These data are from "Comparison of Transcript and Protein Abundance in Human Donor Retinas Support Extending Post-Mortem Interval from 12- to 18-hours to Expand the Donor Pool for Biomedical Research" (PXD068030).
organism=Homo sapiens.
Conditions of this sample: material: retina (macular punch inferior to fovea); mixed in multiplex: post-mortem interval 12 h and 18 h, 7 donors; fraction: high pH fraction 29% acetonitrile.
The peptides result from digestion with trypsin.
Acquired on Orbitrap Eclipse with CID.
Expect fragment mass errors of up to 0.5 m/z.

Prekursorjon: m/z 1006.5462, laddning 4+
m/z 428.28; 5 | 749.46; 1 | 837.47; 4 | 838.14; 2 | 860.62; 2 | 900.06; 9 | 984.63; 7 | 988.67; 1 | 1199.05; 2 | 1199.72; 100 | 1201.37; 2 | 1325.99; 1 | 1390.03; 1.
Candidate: (+304.21)-TVMIPGPQLK(+304.21)PEEEYEEAQGEAQK(+304.21)PQLA
Confidence: 90%
Precursor mass error: +1.6 ppm
Intensity explained: 82%
Bonds covered: 5 of 27
Protein: Large ribosomal subunit protein mL45 (MRPL45, Q9BRJ2)
Position in protein: 279-306
Observed mass: 4022.156 Da
Fragment annotation: 428.28 [y4] | 860.62 [y5] | 988.67 [y6] | 749.46 [b4] | 837.47 [b10^2] | 1199.72 [b24^3]